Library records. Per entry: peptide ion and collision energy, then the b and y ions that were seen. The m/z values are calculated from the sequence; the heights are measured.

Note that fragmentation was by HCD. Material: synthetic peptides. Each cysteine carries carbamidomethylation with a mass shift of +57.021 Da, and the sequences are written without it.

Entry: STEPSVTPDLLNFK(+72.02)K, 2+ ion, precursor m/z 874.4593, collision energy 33
BEGIN PEAKS
147.113   34% "y1"
189.087   10% "b2"
318.130   5% "b3"
347.229   22% "y2"
494.297   14% "y3"
502.214   5% "b5"
523.798   5% "y8++"
574.322   4% "y9++"
601.283   8% "b6"
608.340   23% "y4"
715.898   8% "y12++"
721.424   14% "y5"
834.508   17% "y6"
949.535   5% "y7"
1046.588   100% "y8"
1147.636   54% "y9"
1246.704   10% "y10"
1333.736   13% "y11"
1430.789   24% "y12"
END PEAKS

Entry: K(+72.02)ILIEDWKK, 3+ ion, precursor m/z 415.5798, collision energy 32
BEGIN PEAKS
147.113   100% "y1"
231.147   60% "y3++"
275.208   36% "y2"
288.661   20% "y4++"
314.207   82% "b2"
335.213   1% "b5++"
353.182   3% "y5++"
409.724   17% "y6++"
427.292   93% "b3"
461.287   44% "y3"
466.266   47% "y7++"
522.808   27% "y8++"
540.376   15% "b4"
549.813   2% "b8++"
576.314   44% "y4"
669.418   5% "b5"
705.357   79% "y5"
784.445   8% "b6"
818.441   54% "y6"
931.525   5% "y7"
970.524   2% "b7"
END PEAKS

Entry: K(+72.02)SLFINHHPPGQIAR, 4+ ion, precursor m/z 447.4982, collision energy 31
BEGIN PEAKS
175.119   100% "y1"
201.123   38% "b3++"
246.156   68% "y2"
288.155   27% "b2"
321.190   37% "y6++"
331.200   1% "b5++"
338.186   14% "y9+++"
359.240   55% "y3"
369.716   69% "y7++"
388.221   1% "b6++"
401.239   68% "b3"
462.918   14% "y12+++"
476.918   13% "b12+++"
487.299   23% "y4"
500.613   5% "y13+++"
506.775   3% "y9++"
525.280   22% "b8++"
529.623   6% "y14+++"
544.320   36% "y5"
548.308   31% "b4"
563.797   22% "y10++"
573.806   4% "b9++"
620.339   41% "y11++"
641.373   46% "y6"
650.844   9% "b11++"
661.392   6% "b5"
693.873   7% "y12++"
738.426   79% "y7"
750.415   26% "y13++"
775.435   5% "b6"
875.485   18% "y8"
912.494   6% "b7"
1049.553   6% "b8"
END PEAKS

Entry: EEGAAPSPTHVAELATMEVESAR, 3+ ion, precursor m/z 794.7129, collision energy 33
BEGIN PEAKS
175.119   10% "y1"
259.092   3% "b2"
316.114   88% "b3"
333.188   1% "y3"
387.151   100% "b4"
458.188   47% "b5"
462.231   1% "y4"
489.220   1% "b10++"
555.241   1% "b6"
561.299   3% "y5"
690.342   4% "y6"
821.382   3% "y7"
870.933   2% "y16++"
922.430   6% "y8"
962.975   3% "y18++"
993.467   5% "y9"
998.494   1% "y19++"
1062.523   2% "y21++"
1106.551   2% "y10"
1235.594   2% "y11"
1306.631   6% "y12"
1405.699   2% "y13"
END PEAKS